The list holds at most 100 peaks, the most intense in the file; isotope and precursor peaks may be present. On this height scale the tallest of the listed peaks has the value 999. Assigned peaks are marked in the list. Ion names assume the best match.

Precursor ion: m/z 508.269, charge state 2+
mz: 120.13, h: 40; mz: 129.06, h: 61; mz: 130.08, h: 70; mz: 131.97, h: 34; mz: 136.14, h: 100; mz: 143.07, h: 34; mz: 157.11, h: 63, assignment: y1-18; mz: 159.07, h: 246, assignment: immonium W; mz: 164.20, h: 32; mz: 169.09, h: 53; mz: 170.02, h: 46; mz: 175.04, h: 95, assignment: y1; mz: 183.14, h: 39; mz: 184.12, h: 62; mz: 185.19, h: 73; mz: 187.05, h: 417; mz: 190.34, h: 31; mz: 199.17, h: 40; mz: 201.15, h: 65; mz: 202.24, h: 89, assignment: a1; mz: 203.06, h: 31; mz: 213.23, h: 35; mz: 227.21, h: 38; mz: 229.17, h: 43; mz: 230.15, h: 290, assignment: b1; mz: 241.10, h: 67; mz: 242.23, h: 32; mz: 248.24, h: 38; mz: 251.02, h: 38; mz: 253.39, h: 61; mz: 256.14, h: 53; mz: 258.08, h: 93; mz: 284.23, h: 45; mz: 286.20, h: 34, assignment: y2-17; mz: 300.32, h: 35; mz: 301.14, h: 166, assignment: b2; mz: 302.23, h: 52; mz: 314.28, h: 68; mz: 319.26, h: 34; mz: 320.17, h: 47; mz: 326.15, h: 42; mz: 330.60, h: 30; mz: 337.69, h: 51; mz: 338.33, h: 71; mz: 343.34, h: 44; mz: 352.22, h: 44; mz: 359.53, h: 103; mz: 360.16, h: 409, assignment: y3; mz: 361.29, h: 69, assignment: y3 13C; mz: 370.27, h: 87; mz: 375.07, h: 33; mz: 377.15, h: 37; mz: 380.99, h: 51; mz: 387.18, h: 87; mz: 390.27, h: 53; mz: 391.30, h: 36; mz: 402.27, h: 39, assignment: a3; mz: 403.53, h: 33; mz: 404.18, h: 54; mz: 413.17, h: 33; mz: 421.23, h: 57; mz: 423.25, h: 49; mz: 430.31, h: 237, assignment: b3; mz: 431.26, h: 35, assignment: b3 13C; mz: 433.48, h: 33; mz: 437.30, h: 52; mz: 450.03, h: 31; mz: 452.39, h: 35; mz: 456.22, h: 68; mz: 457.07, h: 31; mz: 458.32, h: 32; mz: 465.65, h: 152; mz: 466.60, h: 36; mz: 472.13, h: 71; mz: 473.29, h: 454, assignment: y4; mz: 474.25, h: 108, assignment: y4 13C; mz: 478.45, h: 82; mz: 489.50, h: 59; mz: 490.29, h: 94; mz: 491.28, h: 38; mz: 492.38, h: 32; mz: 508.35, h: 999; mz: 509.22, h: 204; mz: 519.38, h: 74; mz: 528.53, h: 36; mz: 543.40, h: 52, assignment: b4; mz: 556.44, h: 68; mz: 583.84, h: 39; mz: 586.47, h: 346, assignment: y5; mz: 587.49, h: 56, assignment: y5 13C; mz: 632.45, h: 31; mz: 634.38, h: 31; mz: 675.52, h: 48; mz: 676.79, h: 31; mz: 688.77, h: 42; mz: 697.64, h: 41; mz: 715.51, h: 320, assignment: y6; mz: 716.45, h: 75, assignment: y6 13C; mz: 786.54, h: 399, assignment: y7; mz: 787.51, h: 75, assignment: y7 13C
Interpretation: [Carbamyl]-WAELLGQR (high, 90%)
Modified residues: carbamylation on the N-terminus; Chemical formula: C45H70N14O13; Intensity explained: 40%; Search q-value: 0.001; From protein: Maltokinase (treS, A0A1S1P8L9); Location: 839-846; Neutral mass: 1014.523 Da; Order not fixed by the main ion series: G6-Q7

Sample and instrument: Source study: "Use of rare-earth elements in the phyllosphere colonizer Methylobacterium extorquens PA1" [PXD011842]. The sample was taken from Methylorubrum extorquens PA1. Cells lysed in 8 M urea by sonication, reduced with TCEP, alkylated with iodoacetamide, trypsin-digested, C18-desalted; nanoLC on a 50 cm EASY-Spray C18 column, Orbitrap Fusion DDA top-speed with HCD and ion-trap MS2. Sample conditions: strain: PA1; material: bacterial cells. Enzyme used for proteolysis: trypsin. These are HCD spectra acquired on Orbitrap Fusion. Fragment m/z values are accurate only to about 0.5.